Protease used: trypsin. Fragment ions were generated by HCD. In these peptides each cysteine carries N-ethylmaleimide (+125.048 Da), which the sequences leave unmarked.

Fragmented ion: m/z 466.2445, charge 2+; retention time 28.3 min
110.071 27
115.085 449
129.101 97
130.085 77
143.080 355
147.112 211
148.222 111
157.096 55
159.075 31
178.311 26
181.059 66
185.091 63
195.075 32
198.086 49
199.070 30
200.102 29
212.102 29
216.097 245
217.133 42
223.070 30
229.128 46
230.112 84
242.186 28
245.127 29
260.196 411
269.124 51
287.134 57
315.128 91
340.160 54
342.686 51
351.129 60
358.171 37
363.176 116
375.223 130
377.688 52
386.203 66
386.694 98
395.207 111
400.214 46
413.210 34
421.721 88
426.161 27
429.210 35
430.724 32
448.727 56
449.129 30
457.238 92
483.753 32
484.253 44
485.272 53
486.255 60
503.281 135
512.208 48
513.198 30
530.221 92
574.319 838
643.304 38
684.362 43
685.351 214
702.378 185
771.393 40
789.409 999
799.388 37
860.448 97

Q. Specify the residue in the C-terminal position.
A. Lysine, i.e. K.

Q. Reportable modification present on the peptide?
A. No, nothing to report.

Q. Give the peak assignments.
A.
147.112 y1+
260.196 y2+
375.223 y3+
503.281 y4+
574.319 y5+
702.378 y6+
789.409 y7+
395.207 y7++
860.448 y8+
430.724 y8++
143.080 b2+
230.112 b3+
358.171 b4+
429.210 b5+
129.101 y1-H2O+
130.085 y1-NH3+
242.186 y2-H2O+
485.272 y4-H2O+
486.255 y4-NH3+
684.362 y6-H2O+
685.351 y6-NH3+
342.686 y6-H2O++
771.393 y7-H2O+
386.203 y7-H2O++
386.694 y7-NH3++
421.721 y8-H2O++
212.102 b3-H2O+
340.160 b4-H2O+
115.085 a2+
457.238 prec-H2O++
159.075 internal-AS
198.086 internal-SQ-H2O
200.102 internal-QA
216.097 internal-SQ
269.124 internal-ASQ-H2O
287.134 internal-ASQ
315.128 internal-AQD

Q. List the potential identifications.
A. AASQAQDIK [0.99]

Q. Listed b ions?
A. b2, b3, b4 and b5.